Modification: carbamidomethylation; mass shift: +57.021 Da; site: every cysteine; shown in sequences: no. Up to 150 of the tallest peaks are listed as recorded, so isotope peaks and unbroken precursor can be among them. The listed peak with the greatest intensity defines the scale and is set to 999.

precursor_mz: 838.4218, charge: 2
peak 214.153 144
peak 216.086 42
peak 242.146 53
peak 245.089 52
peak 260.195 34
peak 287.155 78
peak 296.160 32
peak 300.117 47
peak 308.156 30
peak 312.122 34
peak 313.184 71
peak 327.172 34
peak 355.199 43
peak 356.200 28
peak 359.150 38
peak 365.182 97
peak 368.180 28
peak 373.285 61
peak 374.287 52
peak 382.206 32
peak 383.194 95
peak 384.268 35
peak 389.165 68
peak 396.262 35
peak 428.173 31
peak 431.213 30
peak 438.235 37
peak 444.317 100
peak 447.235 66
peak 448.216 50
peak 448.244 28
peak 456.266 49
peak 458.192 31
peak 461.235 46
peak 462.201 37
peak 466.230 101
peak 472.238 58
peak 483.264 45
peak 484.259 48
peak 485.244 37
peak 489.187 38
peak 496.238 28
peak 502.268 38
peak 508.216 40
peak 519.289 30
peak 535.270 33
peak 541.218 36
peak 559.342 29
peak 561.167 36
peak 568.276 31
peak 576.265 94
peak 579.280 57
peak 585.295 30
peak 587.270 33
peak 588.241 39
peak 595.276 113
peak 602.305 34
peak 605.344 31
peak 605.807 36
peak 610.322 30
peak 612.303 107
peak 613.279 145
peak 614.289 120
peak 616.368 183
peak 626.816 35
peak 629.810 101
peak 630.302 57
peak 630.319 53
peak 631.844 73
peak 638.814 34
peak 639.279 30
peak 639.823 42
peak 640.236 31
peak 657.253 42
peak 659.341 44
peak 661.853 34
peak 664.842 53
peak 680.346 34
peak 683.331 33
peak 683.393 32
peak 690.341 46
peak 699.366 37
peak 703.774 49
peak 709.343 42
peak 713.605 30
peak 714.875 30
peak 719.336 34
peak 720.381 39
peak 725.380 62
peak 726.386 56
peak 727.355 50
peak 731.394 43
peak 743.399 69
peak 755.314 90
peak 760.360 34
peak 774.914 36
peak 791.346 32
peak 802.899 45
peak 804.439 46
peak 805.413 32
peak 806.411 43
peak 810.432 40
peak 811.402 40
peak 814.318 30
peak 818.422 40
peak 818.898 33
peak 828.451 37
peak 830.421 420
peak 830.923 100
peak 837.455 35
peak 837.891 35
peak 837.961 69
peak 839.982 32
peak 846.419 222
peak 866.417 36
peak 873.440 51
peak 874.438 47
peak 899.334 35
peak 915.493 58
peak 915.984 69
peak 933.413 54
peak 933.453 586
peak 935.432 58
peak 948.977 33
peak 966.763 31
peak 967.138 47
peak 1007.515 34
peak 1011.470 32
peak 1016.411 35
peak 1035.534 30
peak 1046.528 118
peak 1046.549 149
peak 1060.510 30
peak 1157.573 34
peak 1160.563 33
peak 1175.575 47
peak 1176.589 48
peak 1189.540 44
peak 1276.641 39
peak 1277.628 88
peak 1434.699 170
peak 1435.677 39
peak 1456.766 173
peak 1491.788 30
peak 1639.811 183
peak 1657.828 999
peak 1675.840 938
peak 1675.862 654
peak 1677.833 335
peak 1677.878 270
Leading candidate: QIASTELSDDGDALIK
Probability: 99%
Monoisotopic mass: 1674.8312 Da | Mass error: -1.3 ppm | Share of listed intensity explained: 36% | Cleavages seen: 13 of 15 | Organism: Caulobacter vibrioides | Observed mass: 1674.829 Da | Residues the ladder does not order: Q1-I2, I15-K16
Matched peaks: 214.15 is a2 | 242.15 is b2 | 260.20 is y2 | 296.16 is b3-NH3 | 313.18 is b3 | 373.29 is y3 | 382.21 is b4-H2O | 383.19 is b4-NH3 | 389.17 is ASTE internal | 431.21 is STEL internal | 444.32 is y4 | 483.26 is b5-H2O | 559.34 is y5 | 579.28 is y11-H2O++ | 612.30 is b6-H2O | 613.28 is b6-NH3 | 616.37 is y6 | 629.81 is y12-H2O++ | 630.30 is b6 | 638.81 is y12++ | 709.34 is y14-NH3++ | 725.38 is b7-H2O | 726.39 is b7-H2O M+1 | 731.39 is y7 | 743.40 is b7 | 830.42 is b8 | 846.42 is y8 | 933.45 is y9 | 1046.53 is y10 | 1157.57 is y11-H2O | 1175.58 is y11 | 1276.64 is y12 | 1434.70 is y14 | 1675.84 is prec

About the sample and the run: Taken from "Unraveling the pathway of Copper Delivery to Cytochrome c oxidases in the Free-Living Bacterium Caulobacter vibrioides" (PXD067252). The sample is from Caulobacter vibrioides NA1000. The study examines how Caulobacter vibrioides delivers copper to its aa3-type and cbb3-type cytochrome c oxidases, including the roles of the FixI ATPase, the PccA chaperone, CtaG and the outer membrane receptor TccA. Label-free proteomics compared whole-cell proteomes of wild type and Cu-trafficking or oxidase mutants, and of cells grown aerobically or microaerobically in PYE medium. The sample: strain: NA1000; material: whole cells. Peptides were produced with trypsin as the protease. Spectra were acquired on timsTOF Pro.